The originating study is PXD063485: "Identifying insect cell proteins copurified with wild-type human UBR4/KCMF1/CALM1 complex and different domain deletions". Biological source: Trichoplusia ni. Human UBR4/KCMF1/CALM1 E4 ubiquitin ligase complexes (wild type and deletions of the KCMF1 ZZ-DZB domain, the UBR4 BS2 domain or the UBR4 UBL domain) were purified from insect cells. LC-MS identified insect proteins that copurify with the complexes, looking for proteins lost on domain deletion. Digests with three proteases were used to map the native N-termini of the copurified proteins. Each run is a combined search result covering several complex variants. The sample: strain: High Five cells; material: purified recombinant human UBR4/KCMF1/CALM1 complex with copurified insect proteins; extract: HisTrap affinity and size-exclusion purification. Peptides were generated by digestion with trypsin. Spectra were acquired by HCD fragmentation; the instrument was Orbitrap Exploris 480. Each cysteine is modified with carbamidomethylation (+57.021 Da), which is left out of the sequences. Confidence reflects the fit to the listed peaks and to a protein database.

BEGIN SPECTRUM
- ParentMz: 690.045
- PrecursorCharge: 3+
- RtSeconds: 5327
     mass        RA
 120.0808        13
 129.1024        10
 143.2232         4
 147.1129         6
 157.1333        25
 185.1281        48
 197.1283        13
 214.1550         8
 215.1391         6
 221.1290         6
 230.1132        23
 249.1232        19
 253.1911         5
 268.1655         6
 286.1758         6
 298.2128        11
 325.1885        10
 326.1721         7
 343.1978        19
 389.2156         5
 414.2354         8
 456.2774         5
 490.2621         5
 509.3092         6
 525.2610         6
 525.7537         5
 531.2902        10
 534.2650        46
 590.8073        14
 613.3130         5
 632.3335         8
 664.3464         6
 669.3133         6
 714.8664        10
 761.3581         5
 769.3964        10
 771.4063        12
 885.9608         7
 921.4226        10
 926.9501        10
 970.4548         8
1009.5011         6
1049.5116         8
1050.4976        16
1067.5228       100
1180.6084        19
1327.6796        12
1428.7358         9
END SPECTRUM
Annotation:
y1	147.1129
y3	389.2156
y5	531.2902
y6	632.3335
y7	769.3964
y10	1067.5228
y10^2	534.2650
y11	1180.6084
y11^2	590.8073
y12	1327.6796
y12^2	664.3464
y13	1428.7358
y13^2	714.8664
y14^2	771.4063
y16^2	885.9608
b2	185.1281
b3	298.2128
y1-H2O	129.1024
y10-H2O	1049.5116
y10-NH3	1050.4976
y10-H2O^2	525.2610
y10-NH3^2	525.7537
b5-H2O	509.3092
a2	157.1333
int LT-H2O	197.1283
int LT	215.1391
int TF-CO	221.1290
int TQ	230.1132
int TF	249.1232
int ALT-H2O	268.1655
int ALT	286.1758
int LTQ-H2O	325.1885
int LTQ	343.1978
int ALTQ	414.2354
F immonium	120.0808
Suggested sequence: IALTQLTFLPSNHTAANQK (near certain)
Mods: none
Chemical formula: C92H150N26O28
Calculated monoisotopic mass: 2067.1113 Da
Intensity explained: 87%
Protein: 26S proteasome non-ATPase regulatory subunit 8 (LOC113495567, A0A7E5VPP4)
Residues: 37-55
Species: Trichoplusia ni